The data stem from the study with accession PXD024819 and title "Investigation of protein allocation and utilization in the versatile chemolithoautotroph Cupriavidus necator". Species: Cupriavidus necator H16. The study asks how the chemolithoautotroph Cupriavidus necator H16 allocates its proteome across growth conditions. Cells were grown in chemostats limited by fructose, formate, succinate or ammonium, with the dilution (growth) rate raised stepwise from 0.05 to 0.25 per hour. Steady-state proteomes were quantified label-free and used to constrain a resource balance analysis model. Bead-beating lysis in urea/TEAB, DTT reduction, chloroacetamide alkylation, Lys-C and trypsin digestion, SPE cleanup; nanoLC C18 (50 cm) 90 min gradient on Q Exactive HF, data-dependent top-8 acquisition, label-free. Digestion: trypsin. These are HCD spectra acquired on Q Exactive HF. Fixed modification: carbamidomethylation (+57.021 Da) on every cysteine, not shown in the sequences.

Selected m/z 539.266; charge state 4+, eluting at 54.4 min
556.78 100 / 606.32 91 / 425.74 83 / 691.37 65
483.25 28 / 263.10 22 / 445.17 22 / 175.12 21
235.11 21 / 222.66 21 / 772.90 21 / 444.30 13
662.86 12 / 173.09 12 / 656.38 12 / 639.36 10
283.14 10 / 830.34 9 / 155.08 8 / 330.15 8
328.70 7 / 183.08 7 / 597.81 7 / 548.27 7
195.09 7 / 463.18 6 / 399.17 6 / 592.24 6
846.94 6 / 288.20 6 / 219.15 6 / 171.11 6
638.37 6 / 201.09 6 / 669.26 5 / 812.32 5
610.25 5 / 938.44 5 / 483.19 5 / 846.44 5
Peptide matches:
  EAFDFYGIVFDGHPDLRR 0.99
Modifications: none; Calculated monoisotopic mass: 2153.0330 Da; Matched intensity: 93%; Backbone bonds with an ion: 12 of 17; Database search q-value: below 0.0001; Organism: Cupriavidus necator; Observed mass: 2153.035 Da; Order not fixed by the main ion series: E1-A2, F3-D4, G12-H13, P14-D15, L16-R17
Peaks accounted for: int. GI at 171.11 | a2 at 173.09 | y1 at 175.12 | b2-H2O at 183.08 | int. GH at 195.09 | b2 at 201.09 | y3++ at 222.66 | int. FD-CO at 235.11 | int. FD at 263.10 | y5++ at 328.70 | b3-H2O at 330.15 | y7++ at 425.74 | y3 at 444.30 | b4-H2O at 445.17 | b4 at 463.18 | int. DFYG at 483.19 | y8++ at 483.25 | y9-NH3++ at 548.27 | y9++ at 556.78 | b5-H2O at 592.24 | y10-NH3++ at 597.81 | y10++ at 606.32 | b5 at 610.25 | y5-H2O at 638.37 | y5-NH3 at 639.36 | y5 at 656.38 | y11++ at 662.86 | y12++ at 691.37 | y13++ at 772.90 | b7-H2O at 812.32 | b7 at 830.34 | y14++ at 846.44 | y14++ isotope at 846.94